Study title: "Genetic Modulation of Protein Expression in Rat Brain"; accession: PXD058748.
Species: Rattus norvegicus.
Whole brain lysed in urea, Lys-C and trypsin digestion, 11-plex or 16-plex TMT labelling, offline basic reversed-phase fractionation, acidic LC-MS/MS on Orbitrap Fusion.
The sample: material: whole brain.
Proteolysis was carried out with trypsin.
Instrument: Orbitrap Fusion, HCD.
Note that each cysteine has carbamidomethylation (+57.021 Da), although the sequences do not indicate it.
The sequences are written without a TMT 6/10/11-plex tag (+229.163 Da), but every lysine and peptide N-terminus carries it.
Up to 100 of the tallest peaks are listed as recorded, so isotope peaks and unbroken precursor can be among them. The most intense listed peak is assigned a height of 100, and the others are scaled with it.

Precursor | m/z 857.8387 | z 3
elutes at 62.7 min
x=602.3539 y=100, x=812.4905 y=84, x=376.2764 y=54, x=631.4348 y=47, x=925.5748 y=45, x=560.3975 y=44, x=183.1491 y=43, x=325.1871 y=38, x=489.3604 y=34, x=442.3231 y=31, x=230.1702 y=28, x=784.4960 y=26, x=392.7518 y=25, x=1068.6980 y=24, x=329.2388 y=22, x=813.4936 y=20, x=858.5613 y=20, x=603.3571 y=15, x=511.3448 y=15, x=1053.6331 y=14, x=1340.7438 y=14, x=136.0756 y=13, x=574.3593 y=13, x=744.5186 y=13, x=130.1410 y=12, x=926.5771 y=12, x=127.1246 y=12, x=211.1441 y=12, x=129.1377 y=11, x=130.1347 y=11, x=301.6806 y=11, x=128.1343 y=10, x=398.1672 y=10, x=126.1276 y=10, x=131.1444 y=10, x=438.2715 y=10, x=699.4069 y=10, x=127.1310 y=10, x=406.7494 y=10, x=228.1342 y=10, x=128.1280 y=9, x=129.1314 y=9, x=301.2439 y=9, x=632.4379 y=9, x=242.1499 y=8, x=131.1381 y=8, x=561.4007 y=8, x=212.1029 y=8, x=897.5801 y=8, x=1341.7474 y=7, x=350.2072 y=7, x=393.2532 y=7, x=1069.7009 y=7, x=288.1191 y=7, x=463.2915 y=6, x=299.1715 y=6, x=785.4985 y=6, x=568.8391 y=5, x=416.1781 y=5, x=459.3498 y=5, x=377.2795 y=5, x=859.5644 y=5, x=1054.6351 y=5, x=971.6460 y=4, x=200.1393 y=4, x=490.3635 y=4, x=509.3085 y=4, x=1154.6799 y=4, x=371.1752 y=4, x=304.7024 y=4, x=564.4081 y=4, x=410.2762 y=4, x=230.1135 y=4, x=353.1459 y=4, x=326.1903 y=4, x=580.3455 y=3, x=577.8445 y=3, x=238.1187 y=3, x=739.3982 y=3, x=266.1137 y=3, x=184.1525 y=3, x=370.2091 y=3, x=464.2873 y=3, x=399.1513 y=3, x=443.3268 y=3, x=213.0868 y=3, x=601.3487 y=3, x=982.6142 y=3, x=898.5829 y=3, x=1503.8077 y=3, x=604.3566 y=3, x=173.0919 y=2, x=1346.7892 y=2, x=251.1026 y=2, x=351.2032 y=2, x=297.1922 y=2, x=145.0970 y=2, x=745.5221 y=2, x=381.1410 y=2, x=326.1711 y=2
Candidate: VLCPIIQTADYPINLAAIK (0.99)
Modified residues: only the fixed ones
Chemical formula: C113[13C]8H201N25[15N]2O31S
Theoretical neutral mass: 2570.4912 Da
Mass error: +1.2 ppm
Intensity explained: 85%
Backbone bonds with an ion: 17 of 18
Observed mass: 2570.494 Da
Residues whose order the peaks leave open: I13-N14
Fragment assignments: 602.3539 (b3) | 812.4905 (b5) | 376.2764 (y1) | 631.4348 (y4) | 925.5748 (b6) | 560.3975 (y3) | 183.1491 (internal PI-CO) | 325.1871 (internal PIN) | 489.3604 (y2) | 442.3231 (b2) | 230.1702 (cleaved tag) | 784.4960 (a5) | 1068.6980 (y8) | 329.2388 (b1) | 813.4936 (b5 iso1) | 603.3571 (b3 iso1) | 1053.6331 (b7) | 1340.7438 (b10) | 136.0756 (imm(Y)) | 574.3593 (a3) | 744.5186 (y5) | 130.1410 (tag reporter) | 926.5771 (b6 iso1) | 127.1246 (tag reporter) | 211.1441 (internal PI) | 129.1377 (tag reporter) | 130.1347 (tag reporter) | 128.1343 (tag reporter) | 126.1276 (tag reporter) | 131.1444 (tag reporter) | 438.2715 (internal PINL) | 699.4069 (b4) | 127.1310 (tag reporter) | 228.1342 (internal IN) | 128.1280 (tag reporter) | 129.1314 (tag reporter) | 301.2439 (a1) | 632.4379 (y4 iso1) | 242.1499 (internal IQ) | 131.1381 (tag reporter) | 561.4007 (y3 iso1) | 212.1029 (internal QT-H2O) | 897.5801 (a6) | 1341.7474 (b10 iso1) | 1069.7009 (y8 iso1) | 288.1191 (internal TAD) | 299.1715 (internal NLA) | 785.4985 (a5 iso1) | 416.1781 (internal QTAD) | 377.2795 (y1 iso1) | 1054.6351 (b7 iso1) | 971.6460 (y7) | 200.1393 (internal IN-CO) | 490.3635 (y2 iso1) | 509.3085 (internal PINLA) | 1154.6799 (b8) | 371.1752 (internal LCP) | 230.1135 (internal QT) | 326.1903 (internal PIN iso1) | 580.3455 (internal PINLAA) | 184.1525 (internal PI-CO iso1) | 370.2091 (internal NLAA) | 443.3268 (b2 iso1) | 898.5829 (a6 iso1) | 1503.8077 (b11) | 604.3566 (b3 iso2) | 173.0919 (internal TA) | 1346.7892 (y10) | 145.0970 (internal TA-CO) | 745.5221 (y5 iso1)